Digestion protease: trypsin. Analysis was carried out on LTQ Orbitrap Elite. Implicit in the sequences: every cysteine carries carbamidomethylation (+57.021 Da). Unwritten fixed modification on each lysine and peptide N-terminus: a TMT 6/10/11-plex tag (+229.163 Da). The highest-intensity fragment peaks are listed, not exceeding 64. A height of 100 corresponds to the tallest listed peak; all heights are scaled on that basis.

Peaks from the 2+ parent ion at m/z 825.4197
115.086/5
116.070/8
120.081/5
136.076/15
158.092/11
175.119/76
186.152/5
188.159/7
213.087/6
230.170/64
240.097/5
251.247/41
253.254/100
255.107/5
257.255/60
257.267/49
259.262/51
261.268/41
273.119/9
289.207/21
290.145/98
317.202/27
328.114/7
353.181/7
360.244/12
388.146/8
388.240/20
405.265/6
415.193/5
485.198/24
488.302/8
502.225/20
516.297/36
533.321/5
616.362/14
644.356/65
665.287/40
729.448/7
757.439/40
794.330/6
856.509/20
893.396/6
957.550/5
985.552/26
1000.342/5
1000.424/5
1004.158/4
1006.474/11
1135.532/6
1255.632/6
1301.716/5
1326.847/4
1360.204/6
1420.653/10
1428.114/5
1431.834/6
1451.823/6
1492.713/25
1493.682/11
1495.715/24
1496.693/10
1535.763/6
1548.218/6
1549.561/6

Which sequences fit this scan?
SAQQLVEYPDDR
P(correct): 0.99
Close rivals: none found

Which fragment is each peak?
mz,ion
136.08,immonium Y
158.09,y1-NH3
175.12,y1
213.09,int(PD)
230.17,cleaved tag
273.12,y2-NH3
289.21,a1
290.15,y2
317.20,b1
328.11,int(PDD)
360.24,a2
388.15,y3-NH3
388.24,b2
485.20,y4-NH3
488.30,a3
502.23,y4
516.30,b3
616.36,a4
644.36,b4
665.29,y5
729.45,a5
757.44,b5
794.33,y6
856.51,b6
893.40,y7
957.55,a7
985.55,b7
1006.47,y8

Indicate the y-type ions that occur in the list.
y1, y2, y4, y5, y6, y7 and y8.